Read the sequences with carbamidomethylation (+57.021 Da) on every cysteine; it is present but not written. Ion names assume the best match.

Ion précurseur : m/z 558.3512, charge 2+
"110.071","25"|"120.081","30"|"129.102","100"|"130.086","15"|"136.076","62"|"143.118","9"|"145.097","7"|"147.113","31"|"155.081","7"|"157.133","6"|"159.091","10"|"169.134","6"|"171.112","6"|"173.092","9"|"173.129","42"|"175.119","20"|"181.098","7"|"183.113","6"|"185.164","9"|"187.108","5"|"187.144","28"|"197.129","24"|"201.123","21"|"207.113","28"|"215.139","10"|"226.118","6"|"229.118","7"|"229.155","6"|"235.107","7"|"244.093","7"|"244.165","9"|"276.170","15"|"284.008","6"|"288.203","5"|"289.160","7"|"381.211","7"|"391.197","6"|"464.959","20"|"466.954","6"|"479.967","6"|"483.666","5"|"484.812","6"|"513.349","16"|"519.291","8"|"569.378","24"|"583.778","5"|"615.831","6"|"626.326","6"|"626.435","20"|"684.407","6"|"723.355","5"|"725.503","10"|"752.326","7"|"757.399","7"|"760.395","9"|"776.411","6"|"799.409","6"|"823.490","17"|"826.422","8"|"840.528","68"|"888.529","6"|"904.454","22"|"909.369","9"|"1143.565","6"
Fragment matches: y1 at 147.113 | y2 at 244.165 | y4 at 513.349 | y5 at 626.435 | y6 at 725.503 | y7 at 840.528 | y8++ at 484.812 | b2 at 276.170 | b3 at 391.197 | y1-H2O at 129.102 | y1-NH3 at 130.086 | imm(F) at 120.081
Interpretation: FKDVLLRPK
Match probability: 0.99
Chemical formula: C53H90N14O12
Measured neutral mass: 1114.688 Da
Stretches of unproven order: L6-R7

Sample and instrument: The biological source of the sample is Homo sapiens. Fragmentation mode: HCD.